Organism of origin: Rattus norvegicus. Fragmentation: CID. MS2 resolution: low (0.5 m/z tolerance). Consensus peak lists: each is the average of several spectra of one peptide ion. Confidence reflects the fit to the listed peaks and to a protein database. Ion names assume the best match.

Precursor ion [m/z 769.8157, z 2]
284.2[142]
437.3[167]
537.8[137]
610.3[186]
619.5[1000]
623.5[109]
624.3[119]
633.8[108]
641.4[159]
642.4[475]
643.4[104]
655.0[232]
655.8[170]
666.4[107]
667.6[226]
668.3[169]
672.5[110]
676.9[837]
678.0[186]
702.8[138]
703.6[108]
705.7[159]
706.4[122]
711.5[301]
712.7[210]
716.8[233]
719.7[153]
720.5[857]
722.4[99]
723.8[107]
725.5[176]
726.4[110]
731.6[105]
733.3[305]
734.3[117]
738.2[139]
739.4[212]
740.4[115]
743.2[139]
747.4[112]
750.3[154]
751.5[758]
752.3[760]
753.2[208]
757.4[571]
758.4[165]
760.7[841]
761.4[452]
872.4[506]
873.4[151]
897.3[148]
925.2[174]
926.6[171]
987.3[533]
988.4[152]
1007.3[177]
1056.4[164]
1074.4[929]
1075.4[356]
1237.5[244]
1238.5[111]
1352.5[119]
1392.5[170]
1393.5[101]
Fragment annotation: 284.2: y2; 537.8: y9++; 619.5: y10++; 624.3: y5-H2O; 642.4: y5; 643.4: y5 M+1; 676.9: y11++; 720.5: y12++; 739.4: y6-H2O; 740.4: y6-H2O M+1; 757.4: y6; 758.4: y6 M+1; 760.7: precursor-H2O++; 872.4: y7; 873.4: y7 M+1; 897.3: b8; 987.3: y8; 988.4: y8 M+1; 1056.4: y9-H2O; 1074.4: y9; 1075.4: y9 M+1; 1237.5: y10 or b11-H2O; 1352.5: y11; 1392.5: b12; 1393.5: b12 M+1
Match: VSDYSDDDTQEHK
Confidence: 0.99
Monoisotopic mass: 1537.6169 Da
Backbone bonds with an ion: 10 of 12
Order not shown by the fragments: T9-E11